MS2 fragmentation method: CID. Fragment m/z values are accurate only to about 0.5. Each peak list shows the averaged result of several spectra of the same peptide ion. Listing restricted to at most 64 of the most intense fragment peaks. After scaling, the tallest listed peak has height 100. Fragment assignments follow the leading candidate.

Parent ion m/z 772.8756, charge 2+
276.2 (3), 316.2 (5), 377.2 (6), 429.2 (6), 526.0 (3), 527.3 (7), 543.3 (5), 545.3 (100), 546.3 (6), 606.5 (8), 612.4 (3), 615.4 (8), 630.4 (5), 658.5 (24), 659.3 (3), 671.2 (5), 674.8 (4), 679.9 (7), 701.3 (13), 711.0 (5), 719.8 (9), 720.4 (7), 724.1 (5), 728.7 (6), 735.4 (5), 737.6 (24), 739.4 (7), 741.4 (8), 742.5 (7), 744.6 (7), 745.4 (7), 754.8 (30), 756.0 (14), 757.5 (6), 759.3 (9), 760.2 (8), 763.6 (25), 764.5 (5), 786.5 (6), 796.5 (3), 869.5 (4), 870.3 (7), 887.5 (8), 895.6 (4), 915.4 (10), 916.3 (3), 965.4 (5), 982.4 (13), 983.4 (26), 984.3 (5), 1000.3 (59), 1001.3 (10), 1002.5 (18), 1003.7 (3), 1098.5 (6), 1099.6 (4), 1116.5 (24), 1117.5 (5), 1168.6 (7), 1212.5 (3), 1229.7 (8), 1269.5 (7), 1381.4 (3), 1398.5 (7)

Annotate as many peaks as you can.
{"276.2": "y2", "377.2": "y3", "545.3": "y5", "658.5": "y6", "786.5": "y7", "915.4": "y8", "1002.5": "y9", "1116.5": "y10", "1229.7": "y11", "615.4": "y11++", "679.9": "y12++", "316.2": "b3", "429.2": "b4", "543.3": "b5", "630.4": "b6", "759.3": "b7", "887.5": "b8", "1000.3": "b9", "1168.6": "b11", "1269.5": "b12", "1398.5": "b13", "527.3": "y5-H2O", "1098.5": "y10-H2O", "612.4": "b6-H2O", "741.4": "b7-H2O", "869.5": "b8-H2O", "870.3": "b8-NH3", "982.4": "b9-H2O", "983.4": "b9-NH3", "763.6": "parent-H2O++", "546.3": "y5 M+1", "916.3": "y8 M+1", "984.3": "b9-NH3 M+1", "1001.3": "b9 M+1", "1117.5": "y10 M+1"}

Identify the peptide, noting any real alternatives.
DAELNSEQLPATEK
Estimated confidence: confident

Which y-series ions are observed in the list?
y2, y3, y5, y6, y7, y8, y9, y10, y11 and y12.